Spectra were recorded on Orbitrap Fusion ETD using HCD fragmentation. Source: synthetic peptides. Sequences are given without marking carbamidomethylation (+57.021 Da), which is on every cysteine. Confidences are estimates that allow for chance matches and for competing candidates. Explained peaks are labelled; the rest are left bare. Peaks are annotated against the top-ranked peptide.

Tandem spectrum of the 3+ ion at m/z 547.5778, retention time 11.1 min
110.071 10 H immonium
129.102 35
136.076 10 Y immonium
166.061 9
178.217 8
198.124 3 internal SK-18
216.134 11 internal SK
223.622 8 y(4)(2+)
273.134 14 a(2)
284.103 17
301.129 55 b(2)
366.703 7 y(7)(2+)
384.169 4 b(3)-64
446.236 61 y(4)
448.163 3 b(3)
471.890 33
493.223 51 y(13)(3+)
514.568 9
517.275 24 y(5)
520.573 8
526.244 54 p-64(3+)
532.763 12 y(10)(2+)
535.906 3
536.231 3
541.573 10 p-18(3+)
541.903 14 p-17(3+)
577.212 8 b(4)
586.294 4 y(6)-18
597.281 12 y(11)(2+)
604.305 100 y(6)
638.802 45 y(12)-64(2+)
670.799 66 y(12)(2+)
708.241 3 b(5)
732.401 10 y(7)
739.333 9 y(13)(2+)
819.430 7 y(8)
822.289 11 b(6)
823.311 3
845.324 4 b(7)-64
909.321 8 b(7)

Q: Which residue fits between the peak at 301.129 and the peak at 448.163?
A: A difference of 147.034 is observed; it matches methionine (M) with oxidation, residue mass 147.035.

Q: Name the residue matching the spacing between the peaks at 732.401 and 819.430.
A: The interval measures 87.029 and matches serine (S), residue mass 87.032.

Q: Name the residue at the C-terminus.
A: Arginine, written R.

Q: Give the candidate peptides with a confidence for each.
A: YHM[Oxidation]EMNSKSAPSSR
Probability: 0.99